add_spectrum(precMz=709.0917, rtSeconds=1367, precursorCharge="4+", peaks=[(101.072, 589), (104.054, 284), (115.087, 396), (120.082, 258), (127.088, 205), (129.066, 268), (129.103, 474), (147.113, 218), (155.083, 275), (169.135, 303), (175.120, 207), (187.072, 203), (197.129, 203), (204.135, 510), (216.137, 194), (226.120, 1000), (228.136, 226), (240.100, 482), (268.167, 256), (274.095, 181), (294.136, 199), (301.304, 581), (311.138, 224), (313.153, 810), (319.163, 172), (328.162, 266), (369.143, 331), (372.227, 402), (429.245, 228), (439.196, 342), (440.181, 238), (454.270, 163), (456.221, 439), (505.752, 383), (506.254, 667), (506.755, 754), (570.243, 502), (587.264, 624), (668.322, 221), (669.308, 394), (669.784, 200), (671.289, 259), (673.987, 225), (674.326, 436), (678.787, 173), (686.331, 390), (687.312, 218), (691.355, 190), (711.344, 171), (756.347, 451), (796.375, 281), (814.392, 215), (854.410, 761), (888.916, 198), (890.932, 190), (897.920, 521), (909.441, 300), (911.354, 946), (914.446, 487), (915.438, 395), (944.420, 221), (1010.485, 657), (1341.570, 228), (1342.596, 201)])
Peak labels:
147.113 → y1
204.135 → y2
319.163 → y3
911.354 → y8
1341.570 → y12
671.289 → y12²⁺
756.347 → y14²⁺
854.410 → y16²⁺
897.920 → y17²⁺
1010.485 → y19²⁺
673.987 → y19³⁺
328.162 → b3
456.221 → b4
587.264 → b5
686.331 → b6
814.392 → b7
129.103 → y1-H2O
888.916 → y17-H2O²⁺
311.138 → b3-NH3
439.196 → b4-NH3
570.243 → b5-NH3
668.322 → b6-H2O
669.308 → b6-NH3
796.375 → b7-H2O
101.072 → a1
127.088 → int PG-CO
155.083 → int PG
169.135 → int PV-CO
197.129 → int PV
216.137 → int SK
226.120 → int QP
228.136 → int VQ
268.167 → int PVA
313.153 → int PQS
454.270 → int PVAVS
104.054 → immonium M
674.326 → y19³⁺+i
Sequence: QAQQMVQPQSPVAVSQSKPGC[Carbamidomethyl]YDN[Deamidated]GK [very strong]
Modifications: carbamidomethylation on C21 and deamidation on N24 | Chemical formula: C118H189N35O42S2 | Calculated monoisotopic mass: 2832.3171 Da | Mass error: +7.3 ppm | Matched intensity: 63% | Bonds covered: 13 of 25 | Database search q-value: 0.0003 | Protein's organism: Homo sapiens

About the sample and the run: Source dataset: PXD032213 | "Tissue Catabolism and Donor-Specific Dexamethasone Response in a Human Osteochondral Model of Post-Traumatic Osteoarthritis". The sample analysed here came from Homo sapiens. Experimental condition: material: explant culture medium; clinical group: normal (Collins grade 0-1); treatment: mechanical injury + TNF-alpha/IL-6/sIL-6R; dose: 60% strain impact; 25 ng/mL TNF-alpha + 50 ng/mL IL-6 + 250 ng/mL sIL-6R; time: pooled medium days 3-21; medium: low-glucose phenol red-free DMEM. Digestion protease: trypsin. Fragmentation was carried out by HCD, with Q Exactive HF-X as the instrument.